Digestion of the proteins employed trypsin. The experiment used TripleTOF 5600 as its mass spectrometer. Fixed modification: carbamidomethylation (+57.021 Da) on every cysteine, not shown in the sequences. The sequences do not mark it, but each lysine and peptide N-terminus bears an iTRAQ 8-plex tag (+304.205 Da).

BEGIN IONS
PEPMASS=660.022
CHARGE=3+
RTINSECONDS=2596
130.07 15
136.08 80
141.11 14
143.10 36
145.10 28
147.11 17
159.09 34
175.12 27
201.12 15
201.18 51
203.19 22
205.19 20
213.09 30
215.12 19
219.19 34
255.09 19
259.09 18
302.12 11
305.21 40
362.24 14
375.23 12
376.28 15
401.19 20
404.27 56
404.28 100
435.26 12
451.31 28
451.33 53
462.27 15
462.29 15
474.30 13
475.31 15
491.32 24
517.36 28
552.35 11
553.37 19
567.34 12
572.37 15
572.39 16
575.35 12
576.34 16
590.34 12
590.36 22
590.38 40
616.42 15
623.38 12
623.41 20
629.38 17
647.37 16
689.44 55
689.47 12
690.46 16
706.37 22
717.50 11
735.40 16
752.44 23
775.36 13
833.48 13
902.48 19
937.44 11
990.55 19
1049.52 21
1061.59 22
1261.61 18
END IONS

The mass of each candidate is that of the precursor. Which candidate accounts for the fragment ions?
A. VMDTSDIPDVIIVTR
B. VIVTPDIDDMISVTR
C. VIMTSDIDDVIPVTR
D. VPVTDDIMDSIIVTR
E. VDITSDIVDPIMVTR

B, that is, VIVTPDIDDMISVTR.

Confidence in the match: 99%
Labelled peaks: y1 175.12, tag ion 305.21, y3 375.23, a1 376.28, b1 404.28, y4 462.27, b2 517.36, y5 575.35, b3 616.42, y9 1049.52, y11 1261.61
Probably co-isolated: VSVVWDAYEATK, 3+, precursor 659.36. Ions: b3 590.38, b4 689.44, y4 752.44, b6 990.55, b7 1061.59